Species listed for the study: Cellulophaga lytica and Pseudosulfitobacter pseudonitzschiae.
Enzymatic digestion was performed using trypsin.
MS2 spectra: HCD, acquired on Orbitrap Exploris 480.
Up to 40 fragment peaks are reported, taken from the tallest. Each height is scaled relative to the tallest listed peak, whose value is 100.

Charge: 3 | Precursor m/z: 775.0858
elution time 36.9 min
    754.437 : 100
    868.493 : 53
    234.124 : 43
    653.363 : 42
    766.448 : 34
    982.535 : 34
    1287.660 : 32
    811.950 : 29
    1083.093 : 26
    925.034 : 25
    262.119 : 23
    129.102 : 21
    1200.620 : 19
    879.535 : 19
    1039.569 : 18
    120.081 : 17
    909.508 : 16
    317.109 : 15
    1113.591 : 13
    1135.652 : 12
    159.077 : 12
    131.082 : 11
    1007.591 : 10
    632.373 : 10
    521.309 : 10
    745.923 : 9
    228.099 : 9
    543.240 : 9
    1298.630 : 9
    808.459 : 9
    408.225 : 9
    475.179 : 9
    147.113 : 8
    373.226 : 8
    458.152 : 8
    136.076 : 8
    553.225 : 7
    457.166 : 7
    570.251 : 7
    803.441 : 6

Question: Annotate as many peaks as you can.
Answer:
147.113,y1
653.363,y6
766.448,y7
879.535,y8
1007.591,y9
1135.652,y10
632.373,y11²⁺
754.437,y13²⁺
811.950,y14²⁺
868.493,y15²⁺
925.034,y16²⁺
1039.569,y18²⁺
1083.093,y19²⁺
159.077,b2
475.179,b5
129.102,y1-H2O
745.923,y13-NH3²⁺
803.441,y14-NH3²⁺
228.099,b3-H2O
457.166,b5-H2O
458.152,b5-NH3
570.251,b6-H2O
1298.630,b12-H2O
131.082,a2
317.109,internal SND
373.226,internal PFK
120.081,imm. F

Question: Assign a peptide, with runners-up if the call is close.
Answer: GTSNDILDPFKQQLIGSFSKK
How sure: near certain, 99%
Runners-up: nothing close

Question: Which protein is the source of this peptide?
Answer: Nitroreductase (Celly_3039, F0RDB4, Cellulophaga lytica), residues 102 to 122.